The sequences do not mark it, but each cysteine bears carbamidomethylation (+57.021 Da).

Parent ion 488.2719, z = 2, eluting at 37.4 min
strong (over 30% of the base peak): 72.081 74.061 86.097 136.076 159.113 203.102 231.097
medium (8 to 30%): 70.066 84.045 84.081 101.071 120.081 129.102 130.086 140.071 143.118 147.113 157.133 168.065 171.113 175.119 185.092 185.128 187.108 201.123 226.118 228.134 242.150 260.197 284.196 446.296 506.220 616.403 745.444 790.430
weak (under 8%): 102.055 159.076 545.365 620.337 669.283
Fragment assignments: 72.081 immonium V; 74.061 a1; 84.045 immonium E-H2O; 84.081 immonium K-NH3; 86.097 immonium L/I; 102.055 immonium E; 129.102 y1-H2O; 130.086 y1-NH3; 143.118 int AV-CO; 147.113 y1; 159.113 int VS-CO; 171.113 int AV; 187.108 int VS; 203.102 a2; 231.097 b2; 260.197 y2; 446.296 y4; 545.365 y5; 616.403 y6; 745.444 y7
Leading candidate: TEEAVSVLK - 99%
Precursor error: +0.8 ppm
Intensity explained: 67%
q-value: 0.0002
Source protein: Polyadenylate-binding protein (PLOB_00007626, A0ABN8QLE7)
Species: Porites lobata
Order taken from the database: T1-E2, S6-V7

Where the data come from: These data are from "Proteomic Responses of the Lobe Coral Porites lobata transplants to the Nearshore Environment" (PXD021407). Organism: Porites lobata. Sample details: material: coral fragment; extract: host S9 post-mitochondrial protein fraction, tryptic digest. Digestion of the proteins employed trypsin. The peptide ions were fragmented by HCD; the mass spectrometer was Q Exactive.